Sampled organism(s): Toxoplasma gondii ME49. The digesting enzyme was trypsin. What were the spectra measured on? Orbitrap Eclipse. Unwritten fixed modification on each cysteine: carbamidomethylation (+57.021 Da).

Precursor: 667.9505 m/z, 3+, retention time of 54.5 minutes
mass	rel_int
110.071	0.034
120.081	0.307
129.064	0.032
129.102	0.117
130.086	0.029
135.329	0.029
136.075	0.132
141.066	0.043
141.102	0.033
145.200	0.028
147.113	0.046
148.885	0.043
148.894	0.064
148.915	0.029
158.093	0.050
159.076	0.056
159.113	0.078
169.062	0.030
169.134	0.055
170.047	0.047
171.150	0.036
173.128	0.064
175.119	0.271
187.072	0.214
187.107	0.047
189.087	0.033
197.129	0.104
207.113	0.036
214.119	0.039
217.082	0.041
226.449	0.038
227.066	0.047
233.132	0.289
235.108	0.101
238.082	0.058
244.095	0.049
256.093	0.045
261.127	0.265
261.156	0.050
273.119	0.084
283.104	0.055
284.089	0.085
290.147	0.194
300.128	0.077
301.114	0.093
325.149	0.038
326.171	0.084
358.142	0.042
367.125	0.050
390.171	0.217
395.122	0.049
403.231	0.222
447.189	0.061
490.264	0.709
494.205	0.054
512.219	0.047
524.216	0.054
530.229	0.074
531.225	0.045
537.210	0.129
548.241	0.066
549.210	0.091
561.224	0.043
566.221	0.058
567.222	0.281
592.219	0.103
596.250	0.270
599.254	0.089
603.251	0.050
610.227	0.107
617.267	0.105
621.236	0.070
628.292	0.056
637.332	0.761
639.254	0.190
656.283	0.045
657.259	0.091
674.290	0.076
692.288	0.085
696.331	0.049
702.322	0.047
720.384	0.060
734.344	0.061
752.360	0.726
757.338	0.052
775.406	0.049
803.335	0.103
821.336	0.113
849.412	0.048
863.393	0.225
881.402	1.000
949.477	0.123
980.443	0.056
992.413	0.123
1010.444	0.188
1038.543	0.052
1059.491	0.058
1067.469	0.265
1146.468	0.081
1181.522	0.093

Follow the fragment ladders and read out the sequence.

The precursor sits at m/z 667.9505 with charge 3+, so the neutral mass is 2000.830 Da.

Series: y; read from: C-terminus; start: water plus a proton (19.018):
y1 175.119: +156.101 = R
y2 290.147: +115.028 = D
y3 403.231: +113.084 = L/I
y4 490.264: +87.033 = S
y5 637.332: +147.068 = F
y6 752.360: +115.028 = D
y7 881.402: +129.042 = E
y8 1010.444: +129.042 = E
y9 1067.469: +57.025 = G
From the final y ion to the full peptide (MH+): 934.37 = a gap, not read here

b series, read from the N-terminus, beginning at a proton (1.007):
b2 261.127: +260.120 = a mass that would fit L/I + M(+15.99), or P + Y
b3 390.171: +129.044 = E
b4 447.189: +57.018 = G
b5 548.241: +101.052 = T
b7 692.288: +144.047 = a mass that would fit G + S
b8 821.336: +129.048 = E

Across the two ladders, b 821.336 to the complement of y 1067.469: 114.04 = N

Together the steps give [gap 260.120]EGT[gap 144.047]ENGEEDFSLDR, with each open stretch written as its mass. L = Leu or Ile.

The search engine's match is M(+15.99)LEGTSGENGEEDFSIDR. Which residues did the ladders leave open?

260.120 = M(+15.99)L (calculated 260.119)
144.047 = SG (calculated 144.053)
Total: 2000.827 Da calculated, 2000.830 Da from the precursor.

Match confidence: confident, 99%
What each peak is: 881.402 y7, 637.332 y5, 752.360 y6, 490.264 y4, 120.081 immonium F, 233.132 a2, 175.119 y1, 1067.469 y9, 261.127 b2, 863.393 y7-H2O, 403.231 y3, 390.171 b3, 187.072 int(EG), 290.147 y2, 1010.444 y8, 821.336 b8, 617.267 b6-H2O, 197.129 b2-CH4SO, 235.108 int(FS), 301.114 int(GEN), 692.288 b7, 326.171 b3-CH4SO, 273.119 y2-NH3, 530.229 b5-H2O, 548.241 b5, 734.344 y6-H2O, 447.189 b4, 159.076 int(GT), 628.292 b7-CH4SO, 283.104 int(GEN-H2O), 757.338 b8-CH4SO, 158.093 y1-NH3, 244.095 int(EN), 141.066 int(GT-H2O), 207.113 int(FS-CO), 189.087 int(TS), 169.062 int(EG-H2O)